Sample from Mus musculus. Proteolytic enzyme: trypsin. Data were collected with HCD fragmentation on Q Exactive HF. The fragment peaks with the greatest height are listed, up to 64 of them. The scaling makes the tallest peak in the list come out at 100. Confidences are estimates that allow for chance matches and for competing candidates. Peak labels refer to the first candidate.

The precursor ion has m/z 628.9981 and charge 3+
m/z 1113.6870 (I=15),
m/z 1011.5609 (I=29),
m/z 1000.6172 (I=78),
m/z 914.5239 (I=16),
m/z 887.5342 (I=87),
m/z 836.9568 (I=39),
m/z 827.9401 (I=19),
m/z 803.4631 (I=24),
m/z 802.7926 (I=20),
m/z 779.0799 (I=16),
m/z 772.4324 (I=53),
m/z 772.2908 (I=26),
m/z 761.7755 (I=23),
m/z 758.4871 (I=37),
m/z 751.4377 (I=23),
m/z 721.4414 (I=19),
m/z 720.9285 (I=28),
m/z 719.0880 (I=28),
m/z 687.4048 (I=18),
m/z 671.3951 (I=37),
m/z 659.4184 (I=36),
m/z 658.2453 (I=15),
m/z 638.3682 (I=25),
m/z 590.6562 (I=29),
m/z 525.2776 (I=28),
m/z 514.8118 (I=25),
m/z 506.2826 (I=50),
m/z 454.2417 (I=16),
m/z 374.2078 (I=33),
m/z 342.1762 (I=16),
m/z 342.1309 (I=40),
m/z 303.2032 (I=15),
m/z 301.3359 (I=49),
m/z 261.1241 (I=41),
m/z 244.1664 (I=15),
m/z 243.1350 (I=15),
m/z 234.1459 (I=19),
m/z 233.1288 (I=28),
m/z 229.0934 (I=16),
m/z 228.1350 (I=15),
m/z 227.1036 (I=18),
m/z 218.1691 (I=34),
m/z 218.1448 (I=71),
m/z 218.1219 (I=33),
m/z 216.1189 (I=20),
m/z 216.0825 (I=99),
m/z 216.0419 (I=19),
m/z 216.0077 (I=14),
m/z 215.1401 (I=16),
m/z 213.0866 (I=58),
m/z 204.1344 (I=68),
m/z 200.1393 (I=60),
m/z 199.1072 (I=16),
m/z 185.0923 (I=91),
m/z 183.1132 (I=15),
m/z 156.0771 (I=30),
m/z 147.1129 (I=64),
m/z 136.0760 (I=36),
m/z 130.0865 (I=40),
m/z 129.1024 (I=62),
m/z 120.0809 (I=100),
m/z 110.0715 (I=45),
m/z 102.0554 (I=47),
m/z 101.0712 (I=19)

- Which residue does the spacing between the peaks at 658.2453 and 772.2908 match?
  Subtraction gives 114.0455, which matches the residue mass of asparagine (N) (114.0429).

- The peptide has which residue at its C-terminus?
  Lysine (K).

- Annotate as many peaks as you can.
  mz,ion
102.0554,imm. E
129.1024,y(1)-H2O+
130.0865,y(1)-NH3+
147.1129,y(1)+
185.0923,a(2)+
204.1344,y(2)+
213.0866,b(2)+
303.2032,y(3)+
342.1309,b(3)+
342.1762,int. NNL
590.6562,y(16)+++
658.2453,b(6)+
659.4184,y(6)+
671.3951,y(12)++
720.9285,y(13)++
758.4871,y(7)+
772.2908,b(7)+
772.4324,y(14)++
827.9401,y(15)-H2O++
836.9568,y(15)++
887.5342,y(8)+
1000.6172,y(9)+
1113.6870,y(10)+

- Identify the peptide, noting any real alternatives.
  DPECVNNLLEVSRIVGK
ID confidence: 99%
Not ruled out: none close